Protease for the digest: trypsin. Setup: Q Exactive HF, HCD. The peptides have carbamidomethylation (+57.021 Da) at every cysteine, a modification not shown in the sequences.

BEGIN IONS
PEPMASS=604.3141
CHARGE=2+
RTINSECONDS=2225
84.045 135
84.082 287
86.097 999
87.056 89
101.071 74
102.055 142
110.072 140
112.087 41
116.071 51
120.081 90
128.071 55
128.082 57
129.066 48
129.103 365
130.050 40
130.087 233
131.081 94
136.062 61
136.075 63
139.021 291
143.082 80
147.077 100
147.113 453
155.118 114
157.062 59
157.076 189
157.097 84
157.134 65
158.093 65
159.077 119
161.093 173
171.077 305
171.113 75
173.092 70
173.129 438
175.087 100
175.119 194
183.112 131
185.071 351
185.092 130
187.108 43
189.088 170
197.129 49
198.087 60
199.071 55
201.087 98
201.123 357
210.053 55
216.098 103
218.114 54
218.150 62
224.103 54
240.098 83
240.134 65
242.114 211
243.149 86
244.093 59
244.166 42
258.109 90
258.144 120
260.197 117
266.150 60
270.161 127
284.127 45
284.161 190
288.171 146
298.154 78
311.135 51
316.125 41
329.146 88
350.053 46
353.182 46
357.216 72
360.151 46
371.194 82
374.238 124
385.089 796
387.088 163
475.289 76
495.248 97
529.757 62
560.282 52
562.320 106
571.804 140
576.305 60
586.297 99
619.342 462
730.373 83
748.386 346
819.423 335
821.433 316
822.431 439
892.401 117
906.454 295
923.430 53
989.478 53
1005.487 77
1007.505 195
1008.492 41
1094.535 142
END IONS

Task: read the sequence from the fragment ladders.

The neutral mass of the precursor (m/z 604.3141, 2+) is 1206.614 Da.

Stepping through the y ions from the C-terminus, beginning from water plus a proton (19.018):
y1 147.113: +128.095 = K
y2 260.197: +113.084 = L/I
y3 374.238: +114.041 = N
y4 475.289: +101.051 = T
y5 562.320: +87.031 = S
y6 619.342: +57.022 = G
y7 748.386: +129.044 = E
y8 819.423: +71.037 = A
y9 906.454: +87.031 = S
y10 1007.505: +101.051 = T
y11 1094.535: +87.030 = S
Remainder from the last y ion to MH+: 113.09 = L/I

Match = LSTSAEGSTNLK, mass (calc.) = 1206.609 Da. Caveat: nothing in these steps tells L from I.

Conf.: 0.99
Peaks accounted for: immonium E-18 84.05, immonium K-17 84.08, immonium L/I 86.10, immonium N 87.06, immonium E 102.06, y1-18 129.10, y1-17 130.09, y1 147.11, a2 173.13, b2-18 183.11, b2 201.12, internal AEG-18 240.10, internal AEG 258.11, y2 260.20, b3-18 284.16, y3-17 357.22, internal GSTN 360.15, b4-18 371.19, y3 374.24, y4 475.29, y10-18^2 495.25, y5 562.32, y6 619.34, y7-18 730.37, y7 748.39, y8 819.42, y9 906.45, y10 1007.51, y11 1094.54